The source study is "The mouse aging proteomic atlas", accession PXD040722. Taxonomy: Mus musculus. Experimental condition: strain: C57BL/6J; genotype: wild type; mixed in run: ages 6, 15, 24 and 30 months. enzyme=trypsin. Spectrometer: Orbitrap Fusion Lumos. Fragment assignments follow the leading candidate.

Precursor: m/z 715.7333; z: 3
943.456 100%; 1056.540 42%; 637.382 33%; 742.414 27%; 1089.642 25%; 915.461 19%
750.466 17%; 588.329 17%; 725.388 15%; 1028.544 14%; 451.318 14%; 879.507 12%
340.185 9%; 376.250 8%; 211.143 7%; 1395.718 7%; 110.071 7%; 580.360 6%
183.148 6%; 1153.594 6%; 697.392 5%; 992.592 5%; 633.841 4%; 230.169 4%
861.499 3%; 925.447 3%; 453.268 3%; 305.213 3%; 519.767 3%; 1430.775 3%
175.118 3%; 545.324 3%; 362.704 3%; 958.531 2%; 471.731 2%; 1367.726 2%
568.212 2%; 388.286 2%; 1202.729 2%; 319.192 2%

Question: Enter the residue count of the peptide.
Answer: Residues: 13.

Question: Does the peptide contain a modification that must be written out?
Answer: Yes. Modification(s): a TMTpro tag on the N-terminus, dioxidation on W5 and a TMTpro tag on K13.

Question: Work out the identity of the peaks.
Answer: imm H = 110.071, internal LP-CO = 183.148, internal LP = 211.143, intact tag = 305.213, y3 2+ = 319.192, internal PLE = 340.185, b1 = 376.250, y1 = 451.318, internal LPLE = 453.268, b6-H2O 2+ = 519.767, y7 2+ = 545.324, internal PDHW(diox) = 568.212, y2 = 580.360, b3 = 588.329, b8 2+ = 633.841, y3 = 637.382, a4 = 697.392, b4 = 725.388, y4 = 750.466, y5-H2O = 861.499, y5 = 879.507, a5 = 915.461, b5-H2O = 925.447, b5 = 943.456, y6 = 992.592, a6 = 1028.544, b6 = 1056.540, y7 = 1089.642, b7 = 1153.594, y8 = 1202.729, a9 = 1367.726, b9 = 1395.718

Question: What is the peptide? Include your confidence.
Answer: (tmtpro)-APDHW(diox)LPLEIGEK(tmtpro), 0.90

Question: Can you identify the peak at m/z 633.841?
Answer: You are looking at b8 2+ at m/z 633.841, which corresponds to the first 8 residues (APDHWLPL), charge 2+.

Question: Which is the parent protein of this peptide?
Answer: Lipoyl amidotransferase LIPT1, mitochondrial (Lipt1, Q8VCM4), residues 314 to 326.

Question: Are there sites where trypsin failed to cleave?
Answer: Missed cleavages: none.